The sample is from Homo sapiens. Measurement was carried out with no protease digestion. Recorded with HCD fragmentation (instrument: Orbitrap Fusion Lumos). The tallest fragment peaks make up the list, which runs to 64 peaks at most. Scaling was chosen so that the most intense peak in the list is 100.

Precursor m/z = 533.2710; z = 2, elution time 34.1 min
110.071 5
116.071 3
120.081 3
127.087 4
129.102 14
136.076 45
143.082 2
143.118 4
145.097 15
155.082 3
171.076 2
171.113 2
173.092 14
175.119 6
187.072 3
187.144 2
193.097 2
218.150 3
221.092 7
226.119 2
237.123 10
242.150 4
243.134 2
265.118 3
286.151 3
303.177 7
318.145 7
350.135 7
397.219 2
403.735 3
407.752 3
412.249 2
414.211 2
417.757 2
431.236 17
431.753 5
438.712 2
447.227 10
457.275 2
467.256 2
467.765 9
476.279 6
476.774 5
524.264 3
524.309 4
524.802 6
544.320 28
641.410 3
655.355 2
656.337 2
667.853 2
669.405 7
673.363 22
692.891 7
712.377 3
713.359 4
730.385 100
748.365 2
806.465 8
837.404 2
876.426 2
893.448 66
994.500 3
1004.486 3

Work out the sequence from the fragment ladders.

Taking the precursor at m/z 533.2710 with its charge of 2+, we get a neutral mass of 1064.527 Da.

y ions read from the C-terminal end; the starting point is water plus a proton (19.018):
y1 175.119: +156.101 = R
y2 303.177: +128.058 = Q
y3 431.236: +128.059 = Q
y4 544.320: +113.084 = L/I
y5 673.363: +129.043 = E
y6 730.385: +57.022 = G
y7 893.448: +163.063 = Y
y8 994.500: +101.052 = T
Last y ion to whole peptide (MH+): 71.03 = A

The matching peptide is ATYGELQQR; 1064.525 Da is its calculated mass. Telling L from I takes more than these masses.

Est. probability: 99%
Annotated peaks: 136.08 [immonium Y], 145.10 [a2], 155.08 [b2-H2O], 173.09 [b2], 175.12 [y1], 187.07 [GE internal], 193.10 [YG-CO internal], 221.09 [YG internal], 237.12 [TY-CO internal], 242.15 [LQ internal], 243.13 [EL internal], 265.12 [TY internal], 286.15 [y2-NH3], 303.18 [y2], 318.15 [b3-H2O], 350.14 [YGE internal], 414.21 [y3-NH3], 431.24 [y3], 438.71 [y7-NH3^2], 447.23 [y7^2], 524.26 [precursor-H2O^2], 544.32 [y4], 655.36 [y5-H2O], 656.34 [y5-NH3], 673.36 [y5], 712.38 [y6-H2O], 713.36 [y6-NH3], 730.39 [y6], 876.43 [y7-NH3], 893.45 [y7], 994.50 [y8]